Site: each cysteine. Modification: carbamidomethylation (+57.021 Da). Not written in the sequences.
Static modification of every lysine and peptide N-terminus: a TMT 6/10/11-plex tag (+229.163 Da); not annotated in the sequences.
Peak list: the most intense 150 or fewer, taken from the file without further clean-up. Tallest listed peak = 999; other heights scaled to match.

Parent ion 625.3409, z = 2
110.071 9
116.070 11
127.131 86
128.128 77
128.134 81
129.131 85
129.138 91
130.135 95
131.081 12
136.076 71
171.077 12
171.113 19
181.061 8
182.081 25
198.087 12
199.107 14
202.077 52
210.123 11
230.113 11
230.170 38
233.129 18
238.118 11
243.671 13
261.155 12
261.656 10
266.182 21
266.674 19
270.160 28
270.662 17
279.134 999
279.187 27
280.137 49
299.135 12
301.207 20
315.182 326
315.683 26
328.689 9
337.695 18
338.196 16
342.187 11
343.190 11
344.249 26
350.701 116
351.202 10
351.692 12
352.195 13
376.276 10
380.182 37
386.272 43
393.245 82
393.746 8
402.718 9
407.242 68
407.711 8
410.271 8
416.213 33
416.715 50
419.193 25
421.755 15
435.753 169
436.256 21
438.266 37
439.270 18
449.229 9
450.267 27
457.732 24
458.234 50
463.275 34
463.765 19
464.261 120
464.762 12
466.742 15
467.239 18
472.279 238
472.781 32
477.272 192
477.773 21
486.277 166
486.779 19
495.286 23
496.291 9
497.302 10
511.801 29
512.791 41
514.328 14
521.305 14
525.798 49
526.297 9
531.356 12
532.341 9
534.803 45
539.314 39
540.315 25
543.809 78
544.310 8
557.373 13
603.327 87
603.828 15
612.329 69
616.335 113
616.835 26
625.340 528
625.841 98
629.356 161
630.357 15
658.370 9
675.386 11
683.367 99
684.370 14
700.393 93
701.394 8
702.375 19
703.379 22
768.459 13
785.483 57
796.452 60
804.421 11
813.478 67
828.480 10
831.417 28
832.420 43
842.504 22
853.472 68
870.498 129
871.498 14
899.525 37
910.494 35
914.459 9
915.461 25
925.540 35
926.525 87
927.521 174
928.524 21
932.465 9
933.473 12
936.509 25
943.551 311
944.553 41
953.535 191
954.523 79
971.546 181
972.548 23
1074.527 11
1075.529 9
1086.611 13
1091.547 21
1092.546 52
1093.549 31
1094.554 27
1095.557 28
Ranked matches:
1. RQDAIGTPY (prob. 99%)
Mods: only the fixed ones
Molecular formula: C52[13C]4H89N14[15N]O17
Monoisotopic mass: 1248.6665 Da
Explained intensity: 64%
Bond coverage: 8 of 8
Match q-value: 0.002
Peptide ends: one end was not made by the enzyme
Residues whose order the peaks leave open: none
Matched peaks: 127.131 (reporter) | 128.128 (reporter) | 128.134 (reporter) | 129.131 (reporter) | 129.138 (reporter) | 130.135 (reporter) | 136.076 (Imm-Y) | 171.113 (int(IG)) | 182.081 (y1) | 199.107 (int(TP)) | 230.170 (intact tag) | 279.134 (y2) | 280.137 (y2 iso1) | 342.187 (b4-NH3^2) | 350.701 (b4^2) | 351.202 (b4^2 iso1) | 380.182 (y3) | 386.272 (b1) | 407.242 (b5^2) | 419.193 (y4-H2O) | 435.753 (b6^2) | 436.256 (b6^2 iso1) | 477.272 (b7-H2O^2) | 477.773 (b7-H2O^2 iso1) | 486.277 (b7^2) | 486.779 (b7^2 iso1) | 497.302 (b2-NH3) | 514.328 (b2) | 525.798 (b8-H2O^2) | 526.297 (b8-H2O^2 iso1) | 534.803 (b8^2) | 612.329 (b3-NH3) | 616.335 (prec-H2O^2) | 616.835 (prec-H2O^2 iso1) | 625.340 (prec^2) | 625.841 (prec^2 iso1) | 629.356 (b3) | 630.357 (b3 iso1) | 683.367 (b4-NH3) | 684.370 (b4-NH3 iso1) | 700.393 (b4) | 701.394 (b4 iso1) | 785.483 (a5) | 796.452 (b5-NH3) | 813.478 (b5) | 842.504 (a6) | 853.472 (b6-NH3) | 870.498 (b6) | 871.498 (b6 iso1) | 943.551 (a7) | 944.553 (a7 iso1) | 953.535 (b7-H2O) | 954.523 (b7-NH3) | 971.546 (b7) | 972.548 (b7 iso1)

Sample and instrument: Taxon: Chryseobacterium sp. P567. The sample: strain: WX1; material: cells; time: 24 h; medium: doxycycline degradation medium. Peptides were produced with trypsin as the protease. Instrument: Orbitrap Exploris 480 (fragmentation by HCD).